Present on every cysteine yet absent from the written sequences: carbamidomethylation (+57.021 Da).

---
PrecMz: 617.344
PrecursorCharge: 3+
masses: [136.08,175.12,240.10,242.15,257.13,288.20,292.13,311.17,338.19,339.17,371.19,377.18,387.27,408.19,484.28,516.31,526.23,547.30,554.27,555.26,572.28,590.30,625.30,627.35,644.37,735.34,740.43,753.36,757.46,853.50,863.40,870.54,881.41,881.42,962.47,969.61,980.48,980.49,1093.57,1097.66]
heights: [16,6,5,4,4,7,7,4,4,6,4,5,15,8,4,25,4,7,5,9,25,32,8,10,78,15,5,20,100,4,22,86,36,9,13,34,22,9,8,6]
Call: QQVSFYQVLLQEVIR - 99%
Chemical formula: C85H136N22O24; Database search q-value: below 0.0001; Residues the ladder does not order: V3-F5
Ion assignments: 136.08 = imm(Y); 175.12 = y1; 240.10 = b2-NH3; 242.15 = int(LQ); 257.13 = b2; 288.20 = y2; 292.13 = int(YQ); 338.19 = b3-H2O; 339.17 = b3-NH3; 371.19 = int(LQE); 387.27 = y3; 484.28 = int(LLQE); 516.31 = y4; 526.23 = int(SFYQ); 572.28 = b5-H2O; 590.30 = b5; 627.35 = y5-NH3; 644.37 = y5; 735.34 = b6-H2O; 740.43 = y6-NH3; 753.36 = b6; 757.46 = y6; 853.50 = y7-NH3; 863.40 = b7-H2O; 870.54 = y7; 881.41 = b7; 962.47 = b8-H2O; 969.61 = y8; 980.49 = b8; 1093.57 = b9; 1097.66 = y9

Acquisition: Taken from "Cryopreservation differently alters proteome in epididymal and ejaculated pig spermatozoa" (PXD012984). The sample was sourced from Sus scrofa domesticus. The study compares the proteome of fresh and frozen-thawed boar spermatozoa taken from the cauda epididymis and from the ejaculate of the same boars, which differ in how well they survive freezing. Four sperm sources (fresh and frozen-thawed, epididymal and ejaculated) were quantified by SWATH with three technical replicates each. Sperm pellets extracted in urea/thiourea/CHAPS buffer, cleaned by 1D SDS-PAGE, in-gel trypsin digestion; nanoLC C18 180 min gradient on TripleTOF 5600, data-dependent acquisition for the spectral library and SWATH for quantification. Conditions of this sample: material: spermatozoa. The digest was prepared with trypsin. Instrument = TripleTOF 5600.